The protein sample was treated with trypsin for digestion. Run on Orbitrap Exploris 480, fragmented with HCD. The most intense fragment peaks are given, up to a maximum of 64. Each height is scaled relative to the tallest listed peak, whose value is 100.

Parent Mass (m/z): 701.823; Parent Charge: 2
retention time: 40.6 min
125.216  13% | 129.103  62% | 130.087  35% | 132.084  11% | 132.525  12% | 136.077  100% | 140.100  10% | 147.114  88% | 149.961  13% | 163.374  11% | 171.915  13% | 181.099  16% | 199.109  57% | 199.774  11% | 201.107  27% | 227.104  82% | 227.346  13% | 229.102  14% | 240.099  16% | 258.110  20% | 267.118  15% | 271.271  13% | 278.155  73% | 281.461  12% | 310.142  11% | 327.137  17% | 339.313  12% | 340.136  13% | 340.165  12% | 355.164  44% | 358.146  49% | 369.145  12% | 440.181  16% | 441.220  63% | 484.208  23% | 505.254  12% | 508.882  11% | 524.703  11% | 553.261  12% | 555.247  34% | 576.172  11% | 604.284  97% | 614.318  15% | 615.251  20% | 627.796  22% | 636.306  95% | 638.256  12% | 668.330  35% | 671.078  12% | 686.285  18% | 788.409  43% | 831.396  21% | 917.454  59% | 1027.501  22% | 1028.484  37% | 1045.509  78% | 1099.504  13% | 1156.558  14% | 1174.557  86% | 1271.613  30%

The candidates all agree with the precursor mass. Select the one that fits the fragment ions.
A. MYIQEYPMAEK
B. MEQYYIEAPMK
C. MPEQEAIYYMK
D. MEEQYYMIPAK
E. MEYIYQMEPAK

Select C (MPEQEAIYYMK). Compare the matched b and y ions: 3 for A, 4 for B, 14 for C, 3 for D and 3 for E.

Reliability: 99%
Peak annotations: y1-H2O (129.103), y1-NH3 (130.087), immonium Y (136.077), y1 (147.114), int PE-CO (199.109), a2 (201.107), int PE (227.104), b2 (229.102), int EQ-H2O (240.099), int EQ (258.110), y2 (278.155), int YY (327.137), b3-H2O (340.136), int PEQ (355.164), b3 (358.146), y3 (441.220), int PEQE (484.208), int PEQEA (555.247), y4 (604.284), b5 (615.251), y10-NH3^2 (627.796), y10^2 (636.306), int PEQEAI (668.330), b6 (686.285), y6 (788.409), y7 (917.454), y8-H2O (1027.501), y8-NH3 (1028.484), y8 (1045.509), y9 (1174.557), y10 (1271.613)